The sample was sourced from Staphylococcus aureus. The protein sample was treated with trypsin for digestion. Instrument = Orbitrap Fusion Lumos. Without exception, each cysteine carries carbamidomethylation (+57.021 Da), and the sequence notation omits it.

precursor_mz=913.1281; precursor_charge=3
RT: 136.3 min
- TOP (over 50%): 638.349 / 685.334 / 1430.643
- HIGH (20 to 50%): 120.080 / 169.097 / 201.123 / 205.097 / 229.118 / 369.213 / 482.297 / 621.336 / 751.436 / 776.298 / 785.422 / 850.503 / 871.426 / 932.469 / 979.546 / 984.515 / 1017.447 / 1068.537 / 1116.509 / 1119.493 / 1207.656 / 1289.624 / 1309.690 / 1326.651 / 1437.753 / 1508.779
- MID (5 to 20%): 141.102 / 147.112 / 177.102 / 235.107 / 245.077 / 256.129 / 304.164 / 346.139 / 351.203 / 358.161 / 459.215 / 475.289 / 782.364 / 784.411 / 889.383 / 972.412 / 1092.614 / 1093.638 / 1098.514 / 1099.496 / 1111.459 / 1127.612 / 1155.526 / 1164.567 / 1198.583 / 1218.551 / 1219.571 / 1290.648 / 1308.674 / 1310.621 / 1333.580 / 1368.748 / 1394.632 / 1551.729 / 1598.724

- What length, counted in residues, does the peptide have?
  It has 24 residues.

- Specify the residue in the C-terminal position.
  K = lysine.

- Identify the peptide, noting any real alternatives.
  LDEDSSELQVLAETDLEVIYQTVK (secure, 99%)

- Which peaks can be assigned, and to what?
  147.112 y(1), 475.289 y(4), 638.349 y(5), 751.436 y(6), 850.503 y(7), 979.546 y(8), 1092.614 y(9), 1207.656 y(10), 1437.753 y(12), 1508.779 y(13), 229.118 b(2), 358.161 b(3), 776.298 b(7), 889.383 b(8), 1017.447 b(9), 1116.509 b(10), 621.336 y(5)-NH3, 1098.514 b(10)-H2O, 1099.496 b(10)-NH3, 201.123 a(2)

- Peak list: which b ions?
  b2, b3, b7, b8, b9 and b10.